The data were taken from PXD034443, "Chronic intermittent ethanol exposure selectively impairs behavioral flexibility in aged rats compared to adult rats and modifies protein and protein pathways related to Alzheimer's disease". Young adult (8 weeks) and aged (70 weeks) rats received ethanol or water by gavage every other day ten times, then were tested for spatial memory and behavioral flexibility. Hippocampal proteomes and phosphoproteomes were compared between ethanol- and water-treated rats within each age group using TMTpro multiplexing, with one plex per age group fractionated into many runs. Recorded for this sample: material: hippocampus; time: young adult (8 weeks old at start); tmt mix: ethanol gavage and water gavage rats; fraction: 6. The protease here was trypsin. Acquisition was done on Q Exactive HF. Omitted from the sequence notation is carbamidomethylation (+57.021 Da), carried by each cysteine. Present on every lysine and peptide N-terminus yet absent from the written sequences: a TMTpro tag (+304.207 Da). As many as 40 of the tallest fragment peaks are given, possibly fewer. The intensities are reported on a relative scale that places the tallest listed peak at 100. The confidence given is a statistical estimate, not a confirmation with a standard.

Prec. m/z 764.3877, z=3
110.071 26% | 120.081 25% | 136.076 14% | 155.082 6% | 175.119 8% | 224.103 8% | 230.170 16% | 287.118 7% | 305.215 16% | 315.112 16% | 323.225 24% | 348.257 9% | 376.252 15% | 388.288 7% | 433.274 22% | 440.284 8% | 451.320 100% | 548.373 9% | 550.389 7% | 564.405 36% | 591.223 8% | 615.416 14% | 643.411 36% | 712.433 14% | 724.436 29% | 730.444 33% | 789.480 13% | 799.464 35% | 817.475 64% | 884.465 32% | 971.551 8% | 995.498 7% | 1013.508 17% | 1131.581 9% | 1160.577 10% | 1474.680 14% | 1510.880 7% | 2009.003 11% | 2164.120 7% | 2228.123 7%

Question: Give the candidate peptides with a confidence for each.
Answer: AGPLSSPGCFECCIK, 99%

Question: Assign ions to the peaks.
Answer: 120.081 Imm-F, 155.082 internal GP, 305.215 whole tag, 315.112 internal PGC, 348.257 a1+, 376.252 b1+, 433.274 b2+, 451.320 y1+, 564.405 y2+, 591.223 internal PGCFE, 615.416 a4+, 643.411 b4+, 712.433 b5-H2O+, 724.436 y3+, 730.444 b5+, 789.480 a6+, 799.464 b6-H2O+, 817.475 b6+, 884.465 y4+, 971.551 b8+, 995.498 y5-H2O+, 1013.508 y5+, 1131.581 b9+, 1160.577 y6+, 1474.680 y9+

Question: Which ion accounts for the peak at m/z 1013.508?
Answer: Peak m/z 1013.508 -> y5+: the last 5 residues (ECCIK), charge 1+.